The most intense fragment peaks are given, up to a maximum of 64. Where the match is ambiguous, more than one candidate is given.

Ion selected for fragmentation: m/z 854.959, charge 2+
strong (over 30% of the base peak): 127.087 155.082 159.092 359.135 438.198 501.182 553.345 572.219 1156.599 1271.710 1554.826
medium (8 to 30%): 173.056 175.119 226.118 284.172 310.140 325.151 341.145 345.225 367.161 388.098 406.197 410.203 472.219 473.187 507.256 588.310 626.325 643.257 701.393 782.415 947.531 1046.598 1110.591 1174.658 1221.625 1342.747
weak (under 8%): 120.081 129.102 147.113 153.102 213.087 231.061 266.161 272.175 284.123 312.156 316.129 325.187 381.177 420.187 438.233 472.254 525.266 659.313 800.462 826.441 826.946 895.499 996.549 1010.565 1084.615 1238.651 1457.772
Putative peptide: GPPDAPGAVFVLGGEGLR - high
Mods: none | Chemical formula: C77H121N21O23 | Calculated mass: 1707.8944 Da | Explained intensity: 45% | Backbone bonds with an ion: 13 of 17 | Protein match: Chronophin (PDXP, Q96GD0) | Precursor neutral mass: 1707.903 Da | Stretches of unproven order: G7-A8, G13-E15, G16-L17
Assignments:
Imm-F	120.081
a(2)	127.087
b(2)	155.082
y(1)	175.119
APG internal	226.118
PDA internal	284.123
PPD internal	310.140
PGAV internal	325.187
DAPG internal	341.145
y(3)	345.225
b(4)	367.161
PPDA internal	381.177
a(5)	410.203
b(5)-H2O	420.187
b(5)	438.198
PGAVF internal	472.254
y(6)	588.310
y(7)	701.393
y(8)	800.462
y(17)(2+)	826.441
y(17)(2+) 13C	826.946
y(9)	947.531
y(10)	1046.598
y(12)	1174.658
y(13)	1271.710
y(14)	1342.747
y(15)	1457.772
y(16)	1554.826

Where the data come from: The analysed material came from Homo sapiens. Experimental condition: clinical group: histologically normal; time: adult; material: CD4+ T cells; extract: basic reversed-phase peptide fractionation; method: basic reversed-phase fractionation, LTQ Orbitrap Elite; fraction: 21. MS2 fragmentation method: HCD.